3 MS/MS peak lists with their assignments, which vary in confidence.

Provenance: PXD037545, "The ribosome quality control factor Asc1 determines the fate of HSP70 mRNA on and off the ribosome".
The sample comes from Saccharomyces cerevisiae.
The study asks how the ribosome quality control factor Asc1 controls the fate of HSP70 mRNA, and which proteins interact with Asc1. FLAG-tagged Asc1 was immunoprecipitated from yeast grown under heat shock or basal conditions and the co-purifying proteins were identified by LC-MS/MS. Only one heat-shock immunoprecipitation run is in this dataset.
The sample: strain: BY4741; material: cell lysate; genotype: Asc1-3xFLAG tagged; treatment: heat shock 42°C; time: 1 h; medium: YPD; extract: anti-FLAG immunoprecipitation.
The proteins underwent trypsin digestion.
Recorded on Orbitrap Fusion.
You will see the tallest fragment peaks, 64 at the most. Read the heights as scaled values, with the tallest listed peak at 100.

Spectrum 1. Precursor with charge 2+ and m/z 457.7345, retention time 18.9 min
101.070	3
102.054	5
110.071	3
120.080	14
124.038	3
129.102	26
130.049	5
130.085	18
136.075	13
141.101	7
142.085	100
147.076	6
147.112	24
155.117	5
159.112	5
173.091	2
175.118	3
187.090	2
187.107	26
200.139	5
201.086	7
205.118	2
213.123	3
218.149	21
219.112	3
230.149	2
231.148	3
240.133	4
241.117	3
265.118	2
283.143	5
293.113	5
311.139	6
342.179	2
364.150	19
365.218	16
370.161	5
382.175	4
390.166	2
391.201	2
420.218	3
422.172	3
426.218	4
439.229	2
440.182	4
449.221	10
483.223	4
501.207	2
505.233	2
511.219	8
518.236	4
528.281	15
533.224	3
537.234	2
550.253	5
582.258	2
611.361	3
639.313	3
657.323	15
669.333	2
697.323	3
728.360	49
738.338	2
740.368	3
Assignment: K(+58.01)AEYFAK (75%)
Ion assignments:
101.070	3	unassigned
102.054	5	imm E
110.071	3	unassigned
120.080	14	imm F
124.038	3	unassigned
129.102	26	y1-H2O
130.049	5	unassigned
130.085	18	y1-NH3
136.075	13	imm Y
141.101	7	unassigned
142.085	100	unassigned
147.076	6	unassigned
147.112	24	y1
155.117	5	unassigned
159.112	5	a1
173.091	2	AE-CO internal
175.118	3	unassigned
187.090	2	unassigned
187.107	26	unassigned
200.139	5	y2-H2O
201.086	7	AE internal
205.118	2	unassigned
213.123	3	unassigned
218.149	21	y2
219.112	3	FA internal
230.149	2	a2
231.148	3	unassigned
240.133	4	b2-H2O
241.117	3	b2-NH3
265.118	2	EY-CO internal
283.143	5	YF-CO internal
293.113	5	EY internal
311.139	6	YF internal
342.179	2	unassigned
364.150	19	AEY internal
365.218	16	y3
370.161	5	b3-NH3
382.175	4	YFA internal
390.166	2	unassigned
391.201	2	unassigned
420.218	3	unassigned
422.172	3	EYF-H2O internal
426.218	4	unassigned
439.229	2	unassigned
440.182	4	EYF internal
449.221	10	precursor-NH3++
483.223	4	unassigned
501.207	2	unassigned
505.233	2	unassigned
511.219	8	AEYF internal
518.236	4	unassigned
528.281	15	y4
533.224	3	b4-NH3
537.234	2	unassigned
550.253	5	b4
582.258	2	unassigned
611.361	3	unassigned
639.313	3	y5-H2O
657.323	15	y5
669.333	2	unassigned
697.323	3	b5
728.360	49	y6
738.338	2	unassigned
740.368	3	unassigned

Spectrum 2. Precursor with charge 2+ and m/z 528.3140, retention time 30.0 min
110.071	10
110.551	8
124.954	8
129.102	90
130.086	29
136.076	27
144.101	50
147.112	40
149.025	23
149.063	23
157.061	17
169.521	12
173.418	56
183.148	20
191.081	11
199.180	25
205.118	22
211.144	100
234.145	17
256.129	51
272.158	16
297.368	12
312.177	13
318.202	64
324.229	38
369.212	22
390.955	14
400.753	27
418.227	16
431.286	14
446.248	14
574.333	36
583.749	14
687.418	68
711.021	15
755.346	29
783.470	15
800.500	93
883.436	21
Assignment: (+27.99)-QVLIRPSSK (45%); alternatively (+27.99)-QVLLRPSSK (45%)
Ion assignments for the leading candidate:
110.071	10	unassigned
110.551	8	unassigned
124.954	8	unassigned
129.102	90	y1-H2O
130.086	29	y1-NH3
136.076	27	unassigned
144.101	50	unassigned
147.112	40	y1
149.025	23	unassigned
149.063	23	unassigned
157.061	17	b1
169.521	12	unassigned
173.418	56	unassigned
183.148	20	unassigned
191.081	11	unassigned
199.180	25	unassigned
205.118	22	unassigned
211.144	100	unassigned
234.145	17	y2
256.129	51	b2
272.158	16	unassigned
297.368	12	unassigned
312.177	13	unassigned
318.202	64	unassigned
324.229	38	unassigned
369.212	22	b3
390.955	14	unassigned
400.753	27	y7++
418.227	16	y4
431.286	14	unassigned
446.248	14	unassigned
574.333	36	y5
583.749	14	unassigned
687.418	68	y6
711.021	15	unassigned
755.346	29	unassigned
783.470	15	y7-NH3
800.500	93	y7
883.436	21	unassigned

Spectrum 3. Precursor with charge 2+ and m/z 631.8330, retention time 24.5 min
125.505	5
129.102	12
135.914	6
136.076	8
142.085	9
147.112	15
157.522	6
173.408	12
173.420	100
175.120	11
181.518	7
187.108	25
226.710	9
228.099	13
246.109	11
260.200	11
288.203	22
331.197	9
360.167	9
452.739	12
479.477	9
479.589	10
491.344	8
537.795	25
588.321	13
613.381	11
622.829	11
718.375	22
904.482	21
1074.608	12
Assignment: STGLK(+58.01)NASDALK (75%)
Ion assignments:
125.505	5	unassigned
129.102	12	y1-H2O
135.914	6	unassigned
136.076	8	unassigned
142.085	9	unassigned
147.112	15	y1
157.522	6	unassigned
173.408	12	unassigned
173.420	100	unassigned
175.120	11	unassigned
181.518	7	unassigned
187.108	25	unassigned
226.710	9	unassigned
228.099	13	b3-H2O
246.109	11	b3
260.200	11	y2
288.203	22	unassigned
331.197	9	unassigned
360.167	9	unassigned
452.739	12	y8++
479.477	9	unassigned
479.589	10	unassigned
491.344	8	unassigned
537.795	25	y10++
588.321	13	y11++
613.381	11	unassigned
622.829	11	precursor-H2O++
718.375	22	y7
904.482	21	y8
1074.608	12	unassigned